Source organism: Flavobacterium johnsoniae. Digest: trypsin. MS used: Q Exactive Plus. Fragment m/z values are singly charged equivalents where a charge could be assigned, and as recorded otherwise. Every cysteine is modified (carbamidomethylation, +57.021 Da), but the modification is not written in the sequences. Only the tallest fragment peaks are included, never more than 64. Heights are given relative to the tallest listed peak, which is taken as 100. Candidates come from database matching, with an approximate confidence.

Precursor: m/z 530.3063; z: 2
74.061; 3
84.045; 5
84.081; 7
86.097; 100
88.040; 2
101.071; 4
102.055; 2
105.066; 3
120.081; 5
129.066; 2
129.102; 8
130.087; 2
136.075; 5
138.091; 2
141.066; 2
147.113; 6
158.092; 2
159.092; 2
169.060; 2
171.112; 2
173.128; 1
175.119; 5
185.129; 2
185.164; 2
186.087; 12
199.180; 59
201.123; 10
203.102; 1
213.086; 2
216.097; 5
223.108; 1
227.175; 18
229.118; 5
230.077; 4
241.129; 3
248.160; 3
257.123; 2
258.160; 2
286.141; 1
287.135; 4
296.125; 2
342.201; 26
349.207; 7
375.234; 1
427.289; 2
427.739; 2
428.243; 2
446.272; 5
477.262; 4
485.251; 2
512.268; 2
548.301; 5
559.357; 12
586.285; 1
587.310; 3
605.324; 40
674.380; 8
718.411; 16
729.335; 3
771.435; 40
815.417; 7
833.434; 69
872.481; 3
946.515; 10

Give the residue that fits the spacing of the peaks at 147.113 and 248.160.
The gap is 101.047, which matches threonine (T), residue mass 101.048.

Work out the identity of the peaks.
147.113 [y1 +K]; 248.160 [y2 +T]; 349.207 [y3 +T]; 477.262 [y4 +Q]; 548.301 [y5 +A]; 605.324 [y6 +G]; 718.411 [y7 +I]; 833.434 [y8 +D]; 946.515 [y9 +L]; 227.175 [b2 +LL]; 342.201 [b3 +D]; 129.102 [y1-H2O]; 130.087 [y1-NH3]; 587.310 [y6-H2O]; 815.417 [y8-H2O]; 199.180 [a2]; 129.066 [int. GA]; 171.112 [int. IG]; 201.123 [int. LD-CO]; 203.102 [int. TT]; 229.118 [int. LD]; 257.123 [int. GAQ]; 286.141 [int. DIG]; 74.061 [imm. T]; 84.045 [imm. Q-NH3]; 84.081 [imm. K-NH3]; 86.097 [imm. L/I]; 88.040 [imm. D]; 101.071 [imm. Q]

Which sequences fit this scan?
LLDIGAQTTK
ID confidence: 0.99